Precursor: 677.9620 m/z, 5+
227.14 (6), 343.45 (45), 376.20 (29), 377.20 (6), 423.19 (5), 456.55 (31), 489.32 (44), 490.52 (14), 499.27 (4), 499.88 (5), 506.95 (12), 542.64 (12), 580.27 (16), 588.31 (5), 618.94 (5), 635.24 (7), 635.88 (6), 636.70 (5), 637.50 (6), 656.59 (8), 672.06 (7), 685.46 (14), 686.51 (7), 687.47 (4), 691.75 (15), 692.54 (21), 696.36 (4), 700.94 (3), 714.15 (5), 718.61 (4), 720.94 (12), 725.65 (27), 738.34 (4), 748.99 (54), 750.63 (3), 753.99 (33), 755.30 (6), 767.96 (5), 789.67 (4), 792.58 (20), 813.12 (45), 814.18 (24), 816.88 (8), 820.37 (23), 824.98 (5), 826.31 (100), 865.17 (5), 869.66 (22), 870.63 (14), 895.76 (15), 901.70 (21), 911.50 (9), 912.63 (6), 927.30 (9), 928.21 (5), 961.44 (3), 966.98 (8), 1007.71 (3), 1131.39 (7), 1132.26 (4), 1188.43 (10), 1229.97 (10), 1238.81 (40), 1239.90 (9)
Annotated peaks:
376.20  y1+ +K(+229.16)
489.32  y2+ +L
588.31  y3+ +V
685.46  y4+ +P
343.45  y4++
911.50  y6+ +PE
456.55  y6++
824.98  y12++
755.30  b4+
635.24  b8++
691.75  b9++ +I
813.12  b11++ +LE
869.66  b12++ +I
927.30  b13++ +D
738.34  b4-NH3+
506.95  b6++ or y7++
377.20  y1+ isotope
686.51  y4+ isotope
912.63  y6+ isotope
First choice: (+229.16)-QHFIQEEQILEIDC(+57.02)TM(+15.99)LTPEPVLK(+229.16) - 99%
Modifications: a TMT 6/10/11-plex tag on the N-terminus, carbamidomethylation on C14, oxidation on M16 and a TMT 6/10/11-plex tag on K24; Chemical formula: C145[13C]8H247N33[15N]2O46S2; Calculated mass: 3384.7715 Da; Mass error: +0.6 ppm; Matched intensity: 35%; Source protein: Glycine--tRNA ligase (GARS1, P41250); Taxon: Homo sapiens; Measured neutral mass: 3384.774 Da; Stretches of unproven order: Q1-I4, Q5-Q8, L10-E11, C14-T18, P19-E20

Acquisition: Organism(s): Homo sapiens. The proteins were cleaved with trypsin. Instrument: Orbitrap Fusion (fragmentation by CID). Expect fragment mass errors of up to 0.5 m/z.